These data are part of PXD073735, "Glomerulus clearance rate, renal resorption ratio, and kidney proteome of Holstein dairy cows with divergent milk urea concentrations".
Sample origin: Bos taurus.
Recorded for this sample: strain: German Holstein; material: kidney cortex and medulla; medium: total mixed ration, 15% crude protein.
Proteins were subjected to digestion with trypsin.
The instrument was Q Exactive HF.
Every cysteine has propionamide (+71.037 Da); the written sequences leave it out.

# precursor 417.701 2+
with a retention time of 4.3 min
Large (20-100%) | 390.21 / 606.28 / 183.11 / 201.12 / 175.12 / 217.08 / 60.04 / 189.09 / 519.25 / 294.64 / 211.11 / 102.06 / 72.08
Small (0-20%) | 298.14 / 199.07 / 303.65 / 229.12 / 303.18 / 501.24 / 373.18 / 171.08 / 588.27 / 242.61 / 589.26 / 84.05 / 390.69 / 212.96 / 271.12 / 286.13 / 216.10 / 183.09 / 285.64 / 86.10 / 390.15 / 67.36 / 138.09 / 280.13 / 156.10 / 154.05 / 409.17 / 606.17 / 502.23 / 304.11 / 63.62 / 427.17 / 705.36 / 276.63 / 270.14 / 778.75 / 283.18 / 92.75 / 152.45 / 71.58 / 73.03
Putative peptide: EVSESQR [99%]
Molecular formula: C32H55N11O15
Intensity explained: 78%
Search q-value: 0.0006
Protein: Epiplakin 1 (EPPK1, A0A3Q1LMV9)
Neutral mass: 833.387 Da
Order not shown by the fragments: none
Fragment annotation: y3 at 390.21 | y5 at 606.28 | a2 at 201.12 | y1 at 175.12 | SE internal at 217.08 | imm(S) at 60.04 | SE-CO internal at 189.09 | y4 at 519.25 | y5-H2O(2+) at 294.64 | b2-H2O at 211.11 | a1 at 102.06 | imm(V) at 72.08 | b3-H2O at 298.14 | SE-H2O internal at 199.07 | y5(2+) at 303.65 | b2 at 229.12 | y2 at 303.18 | y4-H2O at 501.24 | y3-NH3 at 373.18 | y5-H2O at 588.27 | y5-NH3 at 589.26 | imm(E-H2O) at 84.05 | SQ internal at 216.10 | SES internal at 304.11 | y6 at 705.36